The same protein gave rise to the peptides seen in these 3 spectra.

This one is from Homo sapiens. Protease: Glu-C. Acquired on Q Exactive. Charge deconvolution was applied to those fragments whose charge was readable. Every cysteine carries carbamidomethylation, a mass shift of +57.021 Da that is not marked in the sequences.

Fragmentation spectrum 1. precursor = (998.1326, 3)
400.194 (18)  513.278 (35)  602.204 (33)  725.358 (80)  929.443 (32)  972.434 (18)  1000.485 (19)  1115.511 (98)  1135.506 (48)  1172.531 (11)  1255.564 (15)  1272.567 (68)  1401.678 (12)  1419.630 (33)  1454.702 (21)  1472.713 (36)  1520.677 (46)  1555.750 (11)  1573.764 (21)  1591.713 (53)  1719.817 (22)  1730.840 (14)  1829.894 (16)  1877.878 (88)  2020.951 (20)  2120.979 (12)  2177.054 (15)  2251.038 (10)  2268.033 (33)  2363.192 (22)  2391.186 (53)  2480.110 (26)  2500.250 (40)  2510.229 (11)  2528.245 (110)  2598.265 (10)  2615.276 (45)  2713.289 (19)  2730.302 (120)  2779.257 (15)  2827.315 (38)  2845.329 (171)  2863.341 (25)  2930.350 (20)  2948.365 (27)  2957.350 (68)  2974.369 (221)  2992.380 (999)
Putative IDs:
1. GRGELPDFQDGTKATFHYRTLHSDDE | 99%
Interpreted peaks: 400.194 = b4, 513.278 = b5, 602.204 = y5, 725.358 = b7, 929.443 = b17 2+, 972.434 = y8, 1000.485 = b9, 1115.511 = b10, 1135.506 = y9, 1172.531 = b11, 1255.564 = b12-H2O, 1272.567 = y10, 1401.678 = b13, 1419.630 = y11, 1454.702 = b14-H2O, 1472.713 = b14, 1520.677 = y12, 1555.750 = b15-H2O, 1573.764 = b15, 1591.713 = y13, 1719.817 = y14, 1877.878 = y16, 2020.951 = b18, 2120.979 = y18, 2177.054 = b19, 2268.033 = y19, 2363.192 = a21, 2391.186 = b21, 2480.110 = y21, 2500.250 = a22, 2510.229 = b22-H2O, 2528.245 = b22, 2598.265 = b23-NH3, 2615.276 = b23, 2713.289 = b24-NH3, 2730.302 = b24, 2779.257 = y24, 2827.315 = b25-H2O, 2845.329 = b25, 2992.380 = precursor

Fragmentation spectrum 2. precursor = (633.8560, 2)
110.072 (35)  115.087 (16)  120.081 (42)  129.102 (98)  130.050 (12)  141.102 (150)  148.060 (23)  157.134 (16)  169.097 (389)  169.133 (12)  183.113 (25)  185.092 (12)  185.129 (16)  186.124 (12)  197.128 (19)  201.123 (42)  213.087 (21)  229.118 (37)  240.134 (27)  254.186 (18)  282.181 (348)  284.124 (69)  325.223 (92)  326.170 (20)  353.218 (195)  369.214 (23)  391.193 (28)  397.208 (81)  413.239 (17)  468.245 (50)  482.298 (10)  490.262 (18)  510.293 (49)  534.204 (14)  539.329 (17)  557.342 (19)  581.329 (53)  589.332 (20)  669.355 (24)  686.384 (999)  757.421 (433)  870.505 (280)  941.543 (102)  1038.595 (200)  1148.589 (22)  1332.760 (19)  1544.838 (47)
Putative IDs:
1. LDPALAPVVSRE | 99%
Interpreted peaks: 130.050 = y1-H2O, 141.102 = PA-CO internal, 148.060 = y1, 157.134 = AL-CO internal, 169.097 = PA internal, 169.133 = PV-CO internal, 185.092 = DP-CO internal, 185.129 = AL internal, 197.128 = PV internal, 201.123 = a2, 213.087 = DP internal, 229.118 = b2, 282.181 = PAL internal, 284.124 = DPA internal, 326.170 = b3, 353.218 = PALA internal, 369.214 = a4, 391.193 = y3, 397.208 = b4, 482.298 = a5, 490.262 = y4, 510.293 = b5, 539.329 = PVVSR internal, 581.329 = b6, 589.332 = y5, 669.355 = y6-NH3, 686.384 = y6, 757.421 = y7, 870.505 = y8, 941.543 = y9, 1038.595 = y10

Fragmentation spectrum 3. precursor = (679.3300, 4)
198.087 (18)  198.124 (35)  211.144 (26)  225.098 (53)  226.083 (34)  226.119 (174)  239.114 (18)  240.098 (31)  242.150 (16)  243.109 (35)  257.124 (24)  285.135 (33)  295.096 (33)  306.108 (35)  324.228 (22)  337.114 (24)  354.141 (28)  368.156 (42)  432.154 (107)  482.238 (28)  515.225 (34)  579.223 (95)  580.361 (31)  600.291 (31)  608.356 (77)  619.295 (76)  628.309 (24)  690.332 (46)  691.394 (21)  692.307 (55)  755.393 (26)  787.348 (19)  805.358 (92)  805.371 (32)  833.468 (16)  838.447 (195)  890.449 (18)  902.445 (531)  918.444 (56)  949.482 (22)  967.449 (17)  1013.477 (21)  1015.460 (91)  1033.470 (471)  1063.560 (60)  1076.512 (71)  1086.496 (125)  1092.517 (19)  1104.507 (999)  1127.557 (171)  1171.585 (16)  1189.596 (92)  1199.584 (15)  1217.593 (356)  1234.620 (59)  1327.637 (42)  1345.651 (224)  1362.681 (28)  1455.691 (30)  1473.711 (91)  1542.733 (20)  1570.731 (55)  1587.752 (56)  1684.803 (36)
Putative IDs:
1. HSSLGHADLDALQQNPQPLIFHM[Oxidation]E | 99%
Interpreted peaks: 198.124 = PQ-CO internal, 211.144 = PL internal, 225.098 = b2, 226.119 = PQ internal, 242.150 = LQ internal, 243.109 = QN internal, 257.124 = QQ internal, 285.135 = FH internal, 295.096 = y2, 324.228 = PLI internal, 368.156 = y3-CH4SO, 432.154 = y3, 482.238 = b5, 515.225 = y4-CH4SO, 579.223 = y4, 600.291 = b12-H2O 2+, 608.356 = PLIFH internal, 619.295 = b6, 628.309 = y5-CH4SO, 690.332 = b7, 692.307 = y5, 755.393 = PLIFHM[Oxidation] internal, 787.348 = b8-H2O, 805.358 = b8, 838.447 = y7-CH4SO, 890.449 = a9, 902.445 = y7, 918.444 = b9, 1013.477 = y8-NH3, 1015.460 = b10-H2O, 1033.470 = b10, 1063.560 = y9-CH4SO, 1076.512 = a11, 1086.496 = b11-H2O, 1104.507 = b11, 1127.557 = y9, 1189.596 = a12, 1199.584 = b12-H2O, 1217.593 = b12, 1327.637 = b13-H2O, 1345.651 = b13, 1455.691 = b14-H2O, 1473.711 = b14, 1570.731 = b15-NH3, 1587.752 = b15, 1684.803 = b16

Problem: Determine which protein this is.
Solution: AH receptor-interacting protein (AIP, O00170).

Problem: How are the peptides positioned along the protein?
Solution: GRGELPDFQDGTKATFHYRTLHSDDE (21-46), HSSLGHADLDALQQNPQPLIFHME (130-153), LDPALAPVVSRE (294-305).

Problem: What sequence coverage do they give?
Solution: 19% of the sequence (62 out of 330 residues).